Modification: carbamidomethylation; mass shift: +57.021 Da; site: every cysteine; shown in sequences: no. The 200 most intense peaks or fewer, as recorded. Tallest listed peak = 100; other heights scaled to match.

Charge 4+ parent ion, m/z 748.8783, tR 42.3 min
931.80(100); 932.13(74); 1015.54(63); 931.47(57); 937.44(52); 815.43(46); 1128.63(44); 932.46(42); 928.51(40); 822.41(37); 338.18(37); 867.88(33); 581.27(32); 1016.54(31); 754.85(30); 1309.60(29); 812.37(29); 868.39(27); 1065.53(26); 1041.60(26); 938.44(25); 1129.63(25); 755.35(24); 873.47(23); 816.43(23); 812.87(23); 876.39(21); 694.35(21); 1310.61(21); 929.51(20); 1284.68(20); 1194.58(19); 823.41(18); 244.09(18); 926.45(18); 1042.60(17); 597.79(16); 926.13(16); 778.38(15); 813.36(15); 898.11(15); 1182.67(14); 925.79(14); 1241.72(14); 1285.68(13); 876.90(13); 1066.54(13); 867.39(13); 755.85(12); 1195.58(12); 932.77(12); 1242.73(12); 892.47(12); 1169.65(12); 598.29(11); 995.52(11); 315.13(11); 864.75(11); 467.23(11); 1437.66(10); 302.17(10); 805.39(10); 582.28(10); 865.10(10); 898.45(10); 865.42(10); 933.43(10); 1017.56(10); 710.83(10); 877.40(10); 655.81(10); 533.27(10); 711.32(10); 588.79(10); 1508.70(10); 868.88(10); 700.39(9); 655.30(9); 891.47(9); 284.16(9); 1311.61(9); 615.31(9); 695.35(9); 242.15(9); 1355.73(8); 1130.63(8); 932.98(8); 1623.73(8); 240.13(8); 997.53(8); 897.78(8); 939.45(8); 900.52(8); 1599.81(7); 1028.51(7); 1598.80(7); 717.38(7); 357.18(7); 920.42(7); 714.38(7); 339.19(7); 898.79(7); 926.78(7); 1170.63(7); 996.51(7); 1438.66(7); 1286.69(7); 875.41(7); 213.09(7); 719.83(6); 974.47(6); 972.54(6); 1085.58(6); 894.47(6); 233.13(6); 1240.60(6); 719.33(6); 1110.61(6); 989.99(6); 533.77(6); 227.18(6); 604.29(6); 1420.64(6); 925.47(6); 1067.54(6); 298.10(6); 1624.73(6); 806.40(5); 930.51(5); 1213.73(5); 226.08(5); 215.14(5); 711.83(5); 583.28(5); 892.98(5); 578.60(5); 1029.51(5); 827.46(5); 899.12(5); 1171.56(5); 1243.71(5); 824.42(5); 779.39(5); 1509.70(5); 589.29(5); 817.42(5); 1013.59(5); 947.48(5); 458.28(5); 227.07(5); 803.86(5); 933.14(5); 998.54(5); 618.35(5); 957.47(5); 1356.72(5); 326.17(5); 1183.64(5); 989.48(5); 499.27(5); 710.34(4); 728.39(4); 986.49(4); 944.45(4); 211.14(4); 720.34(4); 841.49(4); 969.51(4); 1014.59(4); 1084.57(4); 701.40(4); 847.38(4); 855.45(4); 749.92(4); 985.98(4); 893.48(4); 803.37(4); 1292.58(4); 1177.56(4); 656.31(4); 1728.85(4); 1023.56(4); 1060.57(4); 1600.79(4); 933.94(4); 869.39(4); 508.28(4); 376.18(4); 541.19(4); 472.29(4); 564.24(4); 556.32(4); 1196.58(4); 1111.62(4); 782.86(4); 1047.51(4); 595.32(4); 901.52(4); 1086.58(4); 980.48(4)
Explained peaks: 338.18 (y2 +YR) | 467.23 (y3 +E) | 581.27 (y4 +N) | 694.35 (y5 +L) | 822.41 (y6 +Q) | 937.44 (y7 +D) | 1065.53 (y8 +K) | 533.27 (y8 2+) | 1194.58 (y9 +E) | 597.79 (y9 2+) | 1309.60 (y10 +D) | 655.30 (y10 2+) | 1437.66 (y11 +Q) | 719.33 (y11 2+) | 1508.70 (y12 +A) | 754.85 (y12 2+) | 1623.73 (y13 +D) | 812.37 (y13 2+) | 876.39 (y14 2+ +Q) | 989.48 (y16 2+ +LL) | 864.75 (y21 3+) | 897.78 (y22 3+ +V) | 931.47 (y23 3+ +T) | 302.17 (b3 +SIT) | 900.52 (b8) | 1015.54 (b9 +D) | 508.28 (b9 2+) | 1128.63 (b10 +L) | 1241.72 (b11 +L) | 564.24 (y4-NH3) | 805.39 (y6-NH3) | 1177.56 (y9-NH3) | 588.79 (y9-H2O 2+) | 1292.58 (y10-NH3) | 1420.64 (y11-NH3) | 710.34 (y11-H2O 2+) | 710.83 (y11-NH3 2+) | 803.37 (y13-H2O 2+) | 803.86 (y13-NH3 2+) | 867.39 (y14-H2O 2+) | 867.88 (y14-NH3 2+) | 980.48 (y16-H2O 2+) | 284.16 (b3-H2O) | 997.53 (b9-H2O) | 499.27 (b9-H2O 2+) | 1110.61 (b10-H2O) | 215.14 (int IT) | 227.18 (int LL) | 242.15 (int LQ) | 244.09 (int QD) | 315.13 (int QDA) | 357.18 (int LQD) | 339.19 (y2 isotope) | 533.77 (y8 2+ isotope) | 582.28 (y4 isotope) | 583.28 (y4 2nd isotope) | 589.29 (y9-H2O 2+ isotope) | 598.29 (y9 2+ isotope) | 655.81 (y10 2+ isotope) | 656.31 (y10 2+ 2nd isotope) | 695.35 (y5 isotope) | 711.32 (y11-NH3 2+ isotope) | 711.83 (y11-NH3 2+ 2nd isotope) | 719.83 (y11 2+ isotope) | 720.34 (y11 2+ 2nd isotope) | 755.35 (y12 2+ isotope) | 755.85 (y12 2+ 2nd isotope) | 812.87 (y13 2+ isotope) | 823.41 (y6 isotope) | 824.42 (y6 2nd isotope) | 865.10 (y21 3+ isotope) | 865.42 (y21 3+ 2nd isotope) | 868.39 (y14-NH3 2+ isotope) | 868.88 (y14-NH3 2+ 2nd isotope) | 876.90 (y14 2+ isotope) | 877.40 (y14 2+ 2nd isotope) | 898.11 (y22 3+ isotope) | 898.45 (y22 3+ 2nd isotope) | 898.79 (y22 3+ 3rd isotope) | 931.80 (y23 3+ isotope) | 932.13 (y23 3+ 2nd isotope) | 932.46 (y23 3+ 3rd isotope) | 938.44 (y7 isotope) | 939.45 (y7 2nd isotope) | 989.99 (y16 2+ isotope) | 998.54 (b9-H2O isotope) | 1016.54 (b9 isotope) | 1017.56 (b9 2nd isotope) | 1066.54 (y8 isotope) | 1067.54 (y8 2nd isotope) | 1111.62 (b10-H2O isotope) | 1129.63 (b10 isotope) | 1130.63 (b10 2nd isotope) | 1195.58 (y9 isotope) | 1196.58 (y9 2nd isotope) | 1242.73 (b11 isotope) | 1310.61 (y10 isotope) | 1311.61 (y10 2nd isotope) | 1438.66 (y11 isotope) | 1509.70 (y12 isotope) | 1624.73 (y13 isotope)
Call: SITVTRLEDLLQDAQDEKDQLNEYR
Chance of being right: 99%
Mods: none
Calculated mass: 2991.4785 Da
Intensity explained: 66%
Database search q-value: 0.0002
Order not shown by the fragments: S1-I2, T5-E8, Y24-R25

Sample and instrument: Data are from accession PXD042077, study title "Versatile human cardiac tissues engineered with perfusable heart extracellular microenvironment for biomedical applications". Organism of origin: Sus scrofa domesticus. The sample: material: decellularized heart extracellular matrix hydrogel. The digest was prepared with trypsin. Precursors were fragmented using HCD; instrument: Q Exactive HF.